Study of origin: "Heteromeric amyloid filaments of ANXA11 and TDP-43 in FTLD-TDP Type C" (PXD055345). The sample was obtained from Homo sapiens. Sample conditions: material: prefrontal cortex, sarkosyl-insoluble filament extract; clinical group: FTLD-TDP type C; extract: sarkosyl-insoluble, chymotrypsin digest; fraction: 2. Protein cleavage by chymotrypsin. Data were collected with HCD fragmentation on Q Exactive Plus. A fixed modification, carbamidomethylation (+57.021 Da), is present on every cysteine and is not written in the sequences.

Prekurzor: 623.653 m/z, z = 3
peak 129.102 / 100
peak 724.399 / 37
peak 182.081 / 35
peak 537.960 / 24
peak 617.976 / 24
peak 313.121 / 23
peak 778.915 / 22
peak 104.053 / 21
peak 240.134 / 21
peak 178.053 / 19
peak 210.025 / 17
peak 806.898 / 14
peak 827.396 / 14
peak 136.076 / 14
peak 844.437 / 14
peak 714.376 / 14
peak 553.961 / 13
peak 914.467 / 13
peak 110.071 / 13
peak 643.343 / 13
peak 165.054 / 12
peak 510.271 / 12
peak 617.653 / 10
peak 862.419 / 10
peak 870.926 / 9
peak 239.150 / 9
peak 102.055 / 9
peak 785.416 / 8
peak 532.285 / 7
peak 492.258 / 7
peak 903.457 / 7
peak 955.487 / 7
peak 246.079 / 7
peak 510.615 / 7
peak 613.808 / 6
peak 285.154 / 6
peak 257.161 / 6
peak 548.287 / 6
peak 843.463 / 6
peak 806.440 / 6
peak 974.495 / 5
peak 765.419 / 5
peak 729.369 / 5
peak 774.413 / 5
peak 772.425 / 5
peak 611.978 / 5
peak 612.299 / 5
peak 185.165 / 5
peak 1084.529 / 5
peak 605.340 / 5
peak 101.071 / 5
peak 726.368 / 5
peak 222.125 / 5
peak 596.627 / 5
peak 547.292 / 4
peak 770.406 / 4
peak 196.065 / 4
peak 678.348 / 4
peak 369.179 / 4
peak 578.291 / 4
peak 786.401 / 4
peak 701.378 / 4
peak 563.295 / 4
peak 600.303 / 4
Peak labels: 182.081: y1 +Y; 313.121: y2 +M; 827.396: y7; 955.487: y8 +K; 1084.529: y9 +E; 578.291: y10++ +A; 613.808: y11++ +A; 806.898: y15++; 870.926: y16++ +Q; 257.161: b2 +KQ; 643.343: b6; 714.376: b7 +A; 785.416: b8 +A; 778.915: b15++; 844.437: b16++ +M; 862.419: y16-NH3++; 239.150: b2-H2O; 240.134: b2-NH3; 563.295: b11-H2O++; 770.406: b15-NH3++; 617.653: p-H2O+++; 617.976: p-NH3+++; 285.154: int QGV; 101.071: imm. Q; 102.055: imm. E; 104.053: imm. M; 136.076: imm. Y
Peptide: KQGVTEAAEKTKEGVMY (confident, 99%)
Share of listed intensity explained: 45%
Backbone bonds with an ion: 9 of 16
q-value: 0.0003
Neutral mass: 1867.937 Da
Termini: one end was not made by the enzyme